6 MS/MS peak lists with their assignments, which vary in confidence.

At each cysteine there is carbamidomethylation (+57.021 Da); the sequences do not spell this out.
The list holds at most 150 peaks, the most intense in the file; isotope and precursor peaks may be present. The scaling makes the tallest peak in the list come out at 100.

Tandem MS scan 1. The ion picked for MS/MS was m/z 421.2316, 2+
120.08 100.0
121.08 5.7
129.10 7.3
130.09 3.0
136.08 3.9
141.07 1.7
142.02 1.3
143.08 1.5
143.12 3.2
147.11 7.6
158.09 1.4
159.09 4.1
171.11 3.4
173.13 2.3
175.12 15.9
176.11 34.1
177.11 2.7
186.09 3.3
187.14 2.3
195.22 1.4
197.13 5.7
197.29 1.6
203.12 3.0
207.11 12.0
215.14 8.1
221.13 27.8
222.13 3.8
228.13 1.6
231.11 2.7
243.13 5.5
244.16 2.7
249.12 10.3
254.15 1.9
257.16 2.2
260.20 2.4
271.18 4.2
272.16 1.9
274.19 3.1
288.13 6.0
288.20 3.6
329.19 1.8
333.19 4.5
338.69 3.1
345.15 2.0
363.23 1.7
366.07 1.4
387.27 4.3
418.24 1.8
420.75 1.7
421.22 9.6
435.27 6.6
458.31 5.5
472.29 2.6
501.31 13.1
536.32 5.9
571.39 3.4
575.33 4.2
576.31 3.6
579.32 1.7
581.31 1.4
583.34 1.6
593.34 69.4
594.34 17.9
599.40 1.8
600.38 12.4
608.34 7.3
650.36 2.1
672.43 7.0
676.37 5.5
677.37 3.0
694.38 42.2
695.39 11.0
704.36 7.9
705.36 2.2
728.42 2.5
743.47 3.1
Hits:
  FTGTFIR 98%
Protein: Transcription initiation factor TFIID subunit 4 (taf-4, O61707)
Interpreted peaks: imm(F) at 120.08; y5+ at 593.34; y6+ at 694.38; a2+ at 221.13; y5+ M+1 at 594.34; y1+ at 175.12; y6+ M+1 at 695.39; b2+ at 249.12; y3+ at 435.27; b3-H2O+ at 288.13; y4+ at 536.32; imm(F) M+1 at 121.08; y6-H2O+ at 676.37; y2-NH3+ at 271.18; y5-H2O+ at 575.33; a2+ M+1 at 222.13; y5-NH3+ at 576.31; y2+ at 288.20; y6-H2O++ at 338.69; b2-H2O+ at 231.11; y3-NH3+ at 418.24; y1-NH3+ at 158.09

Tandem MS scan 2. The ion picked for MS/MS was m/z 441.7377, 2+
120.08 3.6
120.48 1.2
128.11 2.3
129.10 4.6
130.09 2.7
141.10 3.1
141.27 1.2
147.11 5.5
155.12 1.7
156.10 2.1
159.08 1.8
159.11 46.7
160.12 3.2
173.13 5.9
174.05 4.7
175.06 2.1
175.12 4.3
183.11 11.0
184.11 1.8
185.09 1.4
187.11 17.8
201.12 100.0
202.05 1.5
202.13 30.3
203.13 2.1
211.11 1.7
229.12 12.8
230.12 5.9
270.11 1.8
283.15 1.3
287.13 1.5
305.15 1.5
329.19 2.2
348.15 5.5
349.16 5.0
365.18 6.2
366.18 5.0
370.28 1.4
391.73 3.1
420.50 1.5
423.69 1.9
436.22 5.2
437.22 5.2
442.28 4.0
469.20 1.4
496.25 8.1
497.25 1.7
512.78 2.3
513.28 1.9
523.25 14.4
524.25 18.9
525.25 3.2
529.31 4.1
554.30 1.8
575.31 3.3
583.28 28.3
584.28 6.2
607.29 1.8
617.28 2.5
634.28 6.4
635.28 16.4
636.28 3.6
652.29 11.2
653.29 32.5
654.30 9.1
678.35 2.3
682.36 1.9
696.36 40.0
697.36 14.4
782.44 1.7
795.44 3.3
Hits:
  SVLSSSFR 90%
Protein: Nuclear migration and anchoring protein unc-84 (unc-84, Q20745)
Interpreted peaks: a2+ at 159.11; y6+ at 696.36; y5+ at 583.28; b2+ at 187.11; y6+ M+1 at 697.36; y4+ at 496.25; y5+ M+1 at 584.28; y1+ at 175.12; imm(F) at 120.08; a2+ M+1 at 160.12; y6-H2O+ at 678.35; y4+ M+1 at 497.25

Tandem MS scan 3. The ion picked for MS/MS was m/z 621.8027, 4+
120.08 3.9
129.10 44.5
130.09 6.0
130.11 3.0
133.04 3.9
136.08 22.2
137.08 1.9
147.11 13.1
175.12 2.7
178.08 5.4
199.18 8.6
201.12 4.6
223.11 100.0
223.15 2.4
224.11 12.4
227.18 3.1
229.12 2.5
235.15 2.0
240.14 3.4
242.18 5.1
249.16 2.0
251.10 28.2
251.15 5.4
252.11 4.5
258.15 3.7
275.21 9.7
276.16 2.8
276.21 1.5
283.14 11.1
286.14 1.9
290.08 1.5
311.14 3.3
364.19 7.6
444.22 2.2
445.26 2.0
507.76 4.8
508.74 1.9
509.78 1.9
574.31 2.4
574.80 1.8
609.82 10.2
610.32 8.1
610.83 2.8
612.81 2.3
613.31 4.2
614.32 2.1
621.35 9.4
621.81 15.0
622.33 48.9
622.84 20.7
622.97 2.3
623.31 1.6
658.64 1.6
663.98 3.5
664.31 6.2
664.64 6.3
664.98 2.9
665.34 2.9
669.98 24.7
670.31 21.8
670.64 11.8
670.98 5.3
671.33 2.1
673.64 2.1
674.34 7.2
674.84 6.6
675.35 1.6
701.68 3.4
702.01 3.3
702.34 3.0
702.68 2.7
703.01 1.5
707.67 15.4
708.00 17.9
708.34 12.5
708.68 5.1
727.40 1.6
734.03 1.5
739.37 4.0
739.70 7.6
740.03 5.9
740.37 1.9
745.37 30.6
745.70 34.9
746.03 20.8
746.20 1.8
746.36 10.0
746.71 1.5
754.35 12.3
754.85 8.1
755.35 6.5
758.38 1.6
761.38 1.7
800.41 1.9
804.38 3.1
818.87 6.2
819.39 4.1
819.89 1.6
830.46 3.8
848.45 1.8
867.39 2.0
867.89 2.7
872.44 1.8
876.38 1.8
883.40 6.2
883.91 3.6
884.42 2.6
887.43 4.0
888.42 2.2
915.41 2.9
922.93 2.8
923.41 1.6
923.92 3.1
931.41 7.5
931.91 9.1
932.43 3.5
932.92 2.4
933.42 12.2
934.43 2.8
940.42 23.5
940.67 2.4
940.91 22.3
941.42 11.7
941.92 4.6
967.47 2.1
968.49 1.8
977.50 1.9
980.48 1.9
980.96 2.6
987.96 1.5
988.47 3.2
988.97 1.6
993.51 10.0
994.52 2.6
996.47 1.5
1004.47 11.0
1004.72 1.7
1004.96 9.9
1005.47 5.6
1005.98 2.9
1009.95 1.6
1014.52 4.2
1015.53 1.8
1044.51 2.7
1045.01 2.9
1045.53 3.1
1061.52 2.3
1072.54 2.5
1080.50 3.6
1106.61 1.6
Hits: no peptide assigned

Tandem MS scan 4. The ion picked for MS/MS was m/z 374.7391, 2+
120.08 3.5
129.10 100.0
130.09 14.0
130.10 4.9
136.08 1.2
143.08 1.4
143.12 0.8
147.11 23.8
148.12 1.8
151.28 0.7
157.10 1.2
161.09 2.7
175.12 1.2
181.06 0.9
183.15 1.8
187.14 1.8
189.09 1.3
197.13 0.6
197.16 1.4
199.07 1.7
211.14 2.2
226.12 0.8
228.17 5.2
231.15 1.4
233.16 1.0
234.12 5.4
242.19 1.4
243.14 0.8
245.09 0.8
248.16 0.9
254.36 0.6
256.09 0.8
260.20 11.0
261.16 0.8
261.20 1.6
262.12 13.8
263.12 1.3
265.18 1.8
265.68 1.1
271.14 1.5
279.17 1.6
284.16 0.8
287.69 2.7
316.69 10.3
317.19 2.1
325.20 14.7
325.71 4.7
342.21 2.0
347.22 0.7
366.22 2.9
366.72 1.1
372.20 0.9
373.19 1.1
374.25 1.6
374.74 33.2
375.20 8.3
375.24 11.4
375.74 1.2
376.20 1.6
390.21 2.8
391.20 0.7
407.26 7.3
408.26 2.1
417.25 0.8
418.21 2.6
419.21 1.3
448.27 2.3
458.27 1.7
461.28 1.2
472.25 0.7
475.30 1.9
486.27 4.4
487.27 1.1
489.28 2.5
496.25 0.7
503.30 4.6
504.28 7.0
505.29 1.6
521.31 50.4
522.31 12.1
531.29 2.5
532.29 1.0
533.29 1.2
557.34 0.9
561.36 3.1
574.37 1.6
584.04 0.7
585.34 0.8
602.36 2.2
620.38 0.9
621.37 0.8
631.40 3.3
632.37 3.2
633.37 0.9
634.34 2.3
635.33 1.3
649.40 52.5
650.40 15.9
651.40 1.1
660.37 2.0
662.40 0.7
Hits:
  FGGKVIK 35%
  something unlisted 65%
Interpreted peaks: y1-H2O+ at 129.10; parent++ at 374.74; y1+ at 147.11; y1-NH3+ at 130.09; b3+ at 262.12; parent++ M+1 at 375.24; y2+ at 260.20; a3+ at 234.12; y1-H2O+ M+1 at 130.10; imm(F) at 120.08; parent-NH3++ at 366.22; b4+ at 390.21; b5+ at 489.28; b6+ at 602.36; int GGKV at 342.21; y1+ M+1 at 148.12; y2+ M+1 at 261.20; a6+ at 574.37; y2-H2O+ at 242.19; b3+ M+1 at 263.12; parent-NH3++ M+1 at 366.72; b4-H2O+ at 372.20; b6-NH3+ at 585.34; b5-NH3+ at 472.25

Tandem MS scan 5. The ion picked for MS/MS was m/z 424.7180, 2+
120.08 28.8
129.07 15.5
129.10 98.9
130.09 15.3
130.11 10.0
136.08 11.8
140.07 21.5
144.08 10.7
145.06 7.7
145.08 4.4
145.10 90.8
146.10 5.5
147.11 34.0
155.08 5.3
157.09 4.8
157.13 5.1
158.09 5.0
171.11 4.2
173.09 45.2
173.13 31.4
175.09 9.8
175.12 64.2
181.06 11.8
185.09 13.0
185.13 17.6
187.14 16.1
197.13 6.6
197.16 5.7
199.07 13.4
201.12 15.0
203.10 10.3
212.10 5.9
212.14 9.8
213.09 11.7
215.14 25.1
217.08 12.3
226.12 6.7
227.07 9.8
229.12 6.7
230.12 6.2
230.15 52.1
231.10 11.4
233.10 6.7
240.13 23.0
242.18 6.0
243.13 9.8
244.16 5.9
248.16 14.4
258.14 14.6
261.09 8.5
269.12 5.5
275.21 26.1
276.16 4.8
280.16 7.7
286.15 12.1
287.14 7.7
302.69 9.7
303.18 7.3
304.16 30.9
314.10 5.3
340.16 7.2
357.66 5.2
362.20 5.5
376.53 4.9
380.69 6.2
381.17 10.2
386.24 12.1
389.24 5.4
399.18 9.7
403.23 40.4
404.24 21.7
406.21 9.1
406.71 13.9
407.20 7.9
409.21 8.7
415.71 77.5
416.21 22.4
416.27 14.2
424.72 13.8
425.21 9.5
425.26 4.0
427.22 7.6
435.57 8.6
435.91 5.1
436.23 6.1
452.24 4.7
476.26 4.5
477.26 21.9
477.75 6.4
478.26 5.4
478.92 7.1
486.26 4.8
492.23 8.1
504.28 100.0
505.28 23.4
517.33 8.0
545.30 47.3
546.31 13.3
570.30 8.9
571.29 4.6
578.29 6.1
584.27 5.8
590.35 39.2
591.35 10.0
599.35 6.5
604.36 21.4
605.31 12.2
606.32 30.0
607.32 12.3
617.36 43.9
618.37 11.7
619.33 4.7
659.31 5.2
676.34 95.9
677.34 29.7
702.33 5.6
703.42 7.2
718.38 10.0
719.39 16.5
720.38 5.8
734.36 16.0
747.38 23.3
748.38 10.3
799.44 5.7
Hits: no reliable match

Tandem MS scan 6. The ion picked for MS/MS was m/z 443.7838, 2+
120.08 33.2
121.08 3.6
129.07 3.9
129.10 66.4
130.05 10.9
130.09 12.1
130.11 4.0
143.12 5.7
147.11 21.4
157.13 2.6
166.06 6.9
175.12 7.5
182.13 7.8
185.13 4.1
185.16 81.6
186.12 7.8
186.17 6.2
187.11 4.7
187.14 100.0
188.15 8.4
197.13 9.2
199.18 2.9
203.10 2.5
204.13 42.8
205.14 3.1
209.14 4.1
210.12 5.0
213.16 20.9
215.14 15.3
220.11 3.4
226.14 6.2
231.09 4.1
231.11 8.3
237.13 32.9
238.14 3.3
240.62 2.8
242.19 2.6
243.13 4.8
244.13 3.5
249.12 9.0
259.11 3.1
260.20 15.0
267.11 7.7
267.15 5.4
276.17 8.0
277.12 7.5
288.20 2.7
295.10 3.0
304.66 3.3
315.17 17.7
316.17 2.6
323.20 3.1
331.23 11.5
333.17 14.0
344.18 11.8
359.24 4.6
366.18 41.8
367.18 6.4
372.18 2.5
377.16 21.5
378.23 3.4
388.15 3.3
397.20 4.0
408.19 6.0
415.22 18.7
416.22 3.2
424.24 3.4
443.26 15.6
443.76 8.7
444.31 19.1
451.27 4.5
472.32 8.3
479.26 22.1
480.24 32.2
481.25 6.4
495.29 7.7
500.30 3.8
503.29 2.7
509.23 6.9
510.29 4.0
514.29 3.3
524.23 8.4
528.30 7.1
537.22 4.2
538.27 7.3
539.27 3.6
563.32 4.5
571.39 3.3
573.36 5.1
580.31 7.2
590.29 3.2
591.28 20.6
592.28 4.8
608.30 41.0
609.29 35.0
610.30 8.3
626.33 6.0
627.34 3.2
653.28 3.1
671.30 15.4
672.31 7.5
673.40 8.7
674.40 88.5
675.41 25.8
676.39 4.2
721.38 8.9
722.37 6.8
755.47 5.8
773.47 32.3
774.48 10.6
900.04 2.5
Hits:
  IVTELALK 85%
  something unlisted 15%
Protein: Acyl-CoA dehydrogenase family member 9, mitochondrial (acdh-13, H2KYN3)
Interpreted peaks: y6+ at 674.40; a2+ at 185.16; y1-H2O+ at 129.10; y7+ at 773.47; y6+ M+1 at 675.41; y1+ at 147.11; b2+ at 213.16; int TELA at 415.22; y2+ at 260.20; y1-NH3+ at 130.09; int TEL at 344.18; y3+ at 331.23; y7+ M+1 at 774.48; a2+ M+1 at 186.17; y7-H2O+ at 755.47; y5+ at 573.36; y1-H2O+ M+1 at 130.11; y7-H2O++ at 378.23; int TELA M+1 at 416.22; y2-H2O+ at 242.19

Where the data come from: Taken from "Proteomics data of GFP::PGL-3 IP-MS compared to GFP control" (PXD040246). The sample originates from Caenorhabditis elegans. The enzyme used for digestion was trypsin. Measured on Orbitrap Exploris 480 (HCD).